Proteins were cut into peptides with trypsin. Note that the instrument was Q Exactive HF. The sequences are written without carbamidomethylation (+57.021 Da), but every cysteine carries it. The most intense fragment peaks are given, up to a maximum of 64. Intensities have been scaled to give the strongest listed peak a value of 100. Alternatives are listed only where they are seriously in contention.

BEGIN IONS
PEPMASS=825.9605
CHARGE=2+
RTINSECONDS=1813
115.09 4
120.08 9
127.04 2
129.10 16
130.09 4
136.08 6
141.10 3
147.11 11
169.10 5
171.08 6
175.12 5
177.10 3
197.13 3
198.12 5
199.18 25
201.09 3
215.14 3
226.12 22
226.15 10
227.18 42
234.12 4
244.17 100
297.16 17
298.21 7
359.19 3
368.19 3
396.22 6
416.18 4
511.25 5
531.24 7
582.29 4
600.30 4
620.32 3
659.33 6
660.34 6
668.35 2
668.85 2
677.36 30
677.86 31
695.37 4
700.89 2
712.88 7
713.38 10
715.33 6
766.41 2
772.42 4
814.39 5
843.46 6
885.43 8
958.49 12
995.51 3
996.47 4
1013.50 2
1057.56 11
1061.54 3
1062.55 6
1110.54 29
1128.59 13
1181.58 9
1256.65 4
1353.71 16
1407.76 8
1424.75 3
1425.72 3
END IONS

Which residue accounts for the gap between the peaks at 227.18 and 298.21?
The interval measures 71.03 and matches alanine (A), residue mass 71.04.

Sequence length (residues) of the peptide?
The peptide is 16 residues long.

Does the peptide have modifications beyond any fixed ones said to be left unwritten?
The answer is no.

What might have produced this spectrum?
ILAPQAVDALKGDDPK
Assignment confidence: firm, 99%

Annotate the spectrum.
y(1)-18: 129.10
y(1)-17: 130.09
int. AP-28: 141.10
y(1): 147.11
int. AP: 169.10
int. PQ-28: 198.12
a(2): 199.18
int. PQ: 226.12
y(2)-18: 226.15
b(2): 227.18
y(2): 244.17
int. APQ: 297.16
b(3): 298.21
y(3): 359.19
int. APQA: 368.19
int. PQAV: 396.22
int. KGDD: 416.18
int. PQAVD: 511.25
y(5): 531.24
int. PQAVDA: 582.29
y(12)-17(2+): 620.32
y(6): 659.33
y(13)-18(2+): 668.35
y(13)-18(2+) iso1: 668.85
y(13)(2+): 677.36
y(13)(2+) iso1: 677.86
b(14)-18(2+): 695.37
y(14)(2+): 712.88
y(14)(2+) iso1: 713.38
y(7): 772.42
y(8): 843.46
y(9): 958.49
y(10): 1057.56
y(11): 1128.59
y(12): 1256.65
y(13): 1353.71
b(14): 1407.76
y(14): 1424.75

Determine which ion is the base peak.
m/z 244.17 is labelled y(2), which refers to the last 2 residues (PK), charge 1+.